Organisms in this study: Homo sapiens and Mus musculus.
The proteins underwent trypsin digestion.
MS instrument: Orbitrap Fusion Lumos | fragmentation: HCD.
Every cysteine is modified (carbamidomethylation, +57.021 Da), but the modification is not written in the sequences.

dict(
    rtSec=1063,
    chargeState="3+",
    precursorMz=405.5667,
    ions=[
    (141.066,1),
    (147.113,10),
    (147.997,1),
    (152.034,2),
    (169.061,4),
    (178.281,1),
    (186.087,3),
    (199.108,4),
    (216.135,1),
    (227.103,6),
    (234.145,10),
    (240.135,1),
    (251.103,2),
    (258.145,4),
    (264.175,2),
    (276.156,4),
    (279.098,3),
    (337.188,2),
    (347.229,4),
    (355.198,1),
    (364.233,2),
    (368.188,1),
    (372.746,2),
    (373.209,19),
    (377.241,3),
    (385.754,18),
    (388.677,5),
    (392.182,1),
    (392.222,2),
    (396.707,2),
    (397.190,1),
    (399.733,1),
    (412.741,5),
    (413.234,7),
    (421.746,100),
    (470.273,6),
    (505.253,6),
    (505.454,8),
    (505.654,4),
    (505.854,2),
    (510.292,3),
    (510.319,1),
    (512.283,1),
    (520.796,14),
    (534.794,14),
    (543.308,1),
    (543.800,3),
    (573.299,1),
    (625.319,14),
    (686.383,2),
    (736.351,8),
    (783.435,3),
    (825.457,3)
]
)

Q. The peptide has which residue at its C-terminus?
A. Lysine, K.

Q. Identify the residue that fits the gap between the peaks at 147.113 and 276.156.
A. The residue matching the gap of 129.043 is glutamate (E), residue mass 129.043.

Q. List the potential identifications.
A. RLTRISDPEK
Est. probability: 99%
Not ruled out: -

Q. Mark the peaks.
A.
147.113  y1
276.156  y2
373.209  y3
264.175  b4++
364.233  b6++
421.746  b7++
470.273  b8++
534.794  b9++
258.145  y2-H2O
355.198  y3-H2O
520.796  y9-H2O++
510.319  b4-NH3
825.457  b7-NH3
412.741  b7-H2O++
413.234  b7-NH3++
199.108  PE-CO internal
227.103  PE internal

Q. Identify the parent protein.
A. ATP-dependent RNA helicase DHX8 (DHX8, Q14562, Homo sapiens), residues 390 to 399; the same sequence is also encoded elsewhere (other genes: 1).